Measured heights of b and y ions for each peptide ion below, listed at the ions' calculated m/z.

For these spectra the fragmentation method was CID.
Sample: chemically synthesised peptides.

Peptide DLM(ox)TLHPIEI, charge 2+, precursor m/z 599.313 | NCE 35
229.118[6] "b2"
261.145[8] "y2"
374.229[1] "y3"
376.154[10] "b3"
469.244[5] "b8++"
471.281[36] "y4"
477.201[15] "b4"
485.257[15] "y8++"
533.766[52] "b9++"
541.799[4] "y9++"
590.285[100] "b5"
608.340[19] "y5"
721.424[7] "y6"
727.344[39] "b6"
822.472[26] "y7"
824.397[2] "b7"
937.481[35] "b8"
969.507[18] "y8"
1066.524[29] "b9"

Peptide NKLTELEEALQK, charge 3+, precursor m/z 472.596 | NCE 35
147.113[26] "y1"
178.618[10] "b3++"
229.142[17] "b4++"
230.150[6] "y4++"
243.145[35] "b2"
275.171[5] "y2"
293.663[9] "b5++"
294.671[4] "y5++"
350.205[26] "b6++"
356.229[23] "b3"
359.193[54] "y6++"
388.255[17] "y3"
414.727[29] "b7++"
415.735[95] "y7++"
457.277[95] "b4"
459.293[31] "y4"
479.248[6] "b8++"
480.256[4] "y8++"
514.767[21] "b9++"
530.780[36] "y9++"
571.309[100] "b10++"
586.320[50] "b5"
587.322[74] "y10++"
588.335[78] "y5"
635.338[97] "b11++"
651.369[87] "y11++"
699.404[67] "b6"
717.378[59] "y6"
828.446[1] "b7"
830.462[9] "y7"
1028.526[4] "b9"

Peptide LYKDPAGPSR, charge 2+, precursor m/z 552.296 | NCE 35
175.119[1] "y1"
244.135[2] "y5++"
277.155[5] "b2"
292.661[4] "y6++"
359.204[3] "y3"
405.250[8] "b3"
414.222[53] "y8++"
416.225[4] "y4"
487.262[4] "y5"
495.754[19] "y9++"
520.277[63] "b4"
584.315[100] "y6"
688.366[2] "b6"
699.342[44] "y7"
745.388[2] "b7"
827.437[22] "y8"
929.473[1] "b9"